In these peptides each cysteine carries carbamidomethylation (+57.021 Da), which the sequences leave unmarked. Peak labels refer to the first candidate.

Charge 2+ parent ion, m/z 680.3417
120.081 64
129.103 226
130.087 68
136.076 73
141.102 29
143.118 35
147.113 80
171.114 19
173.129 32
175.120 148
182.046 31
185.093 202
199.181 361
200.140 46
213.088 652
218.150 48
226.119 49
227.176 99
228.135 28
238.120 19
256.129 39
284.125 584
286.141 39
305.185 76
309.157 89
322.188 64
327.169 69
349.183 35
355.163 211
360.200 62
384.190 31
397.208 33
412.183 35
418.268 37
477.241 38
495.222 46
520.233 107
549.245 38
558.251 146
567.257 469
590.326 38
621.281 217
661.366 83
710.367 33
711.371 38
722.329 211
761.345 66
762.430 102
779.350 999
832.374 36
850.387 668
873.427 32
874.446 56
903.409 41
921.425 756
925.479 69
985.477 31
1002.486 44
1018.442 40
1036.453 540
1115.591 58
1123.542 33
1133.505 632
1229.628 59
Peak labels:
175.120  y(1) +R
360.200  y(3) +GQ
520.233  y(4) +C
621.281  y(5) +T
722.329  y(6) +T
779.350  y(7) +G
850.387  y(8) +A
921.425  y(9) +A
1036.453  y(10) +D
1133.505  y(11) +P
567.257  y(11)^2+
227.176  b(2) +LL
761.345  y(7)-18
832.374  y(8)-18
903.409  y(9)-18
1018.442  y(10)-18
558.251  y(11)-18^2+
199.181  a(2)
185.093  internal-PD-28
213.088  internal-PD
284.125  internal-PDA
355.163  internal-PDAA
397.208  internal-LPDA
412.183  internal-PDAAG
Possible sequences:
1. LLPDAAGTTCGQR	0.99
Modified residues: only the fixed ones | Theoretical neutral mass: 1358.6612 Da | Precursor mass error: +5.6 ppm | Matched intensity: 77%

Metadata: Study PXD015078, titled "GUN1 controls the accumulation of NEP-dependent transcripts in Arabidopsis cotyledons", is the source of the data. Organism of origin: Arabidopsis thaliana. Sample details: strain: Col-0; genotype: wild type; material: seedlings (cotyledons); treatment: none (no lincomycin); time: 6 days after sowing; extract: soluble protein fraction. The digestion used trypsin. MS instrument: Q Exactive.